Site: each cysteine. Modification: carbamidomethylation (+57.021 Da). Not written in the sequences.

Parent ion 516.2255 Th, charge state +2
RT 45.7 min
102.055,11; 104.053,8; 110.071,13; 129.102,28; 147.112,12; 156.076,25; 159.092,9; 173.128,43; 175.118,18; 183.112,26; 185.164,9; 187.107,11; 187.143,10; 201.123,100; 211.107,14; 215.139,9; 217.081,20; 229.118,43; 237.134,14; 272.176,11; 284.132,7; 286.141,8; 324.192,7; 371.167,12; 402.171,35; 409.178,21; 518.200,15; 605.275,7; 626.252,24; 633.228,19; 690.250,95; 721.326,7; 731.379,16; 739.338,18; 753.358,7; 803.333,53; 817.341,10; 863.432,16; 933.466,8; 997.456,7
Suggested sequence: EVLGDM[Oxidation]SGAH - 99%
Mods: oxidation on M6
Molecular formula: C41H66N12O17S
Theoretical neutral mass: 1030.4390 Da
Precursor error: -2.4 ppm
Cleavages seen: 7 of 9
Neutral mass: 1030.436 Da
Fragment matches: 102.055 is a1, 104.053 is imm. M, 110.071 is imm. H, 156.076 is y1, 201.123 is a2, 211.107 is b2-18, 229.118 is b2, 284.132 is y3, 286.141 is internal-LGD, 324.192 is b3-18, 371.167 is y4, 402.171 is y8^2+, 518.200 is y5, 626.252 is y7-64, 633.228 is y6, 690.250 is y7, 739.338 is y8-64, 803.333 is y8

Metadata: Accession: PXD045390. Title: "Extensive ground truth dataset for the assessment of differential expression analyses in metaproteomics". Cleaved with trypsin. Instrument: Orbitrap Exploris 480; fragmentation: HCD.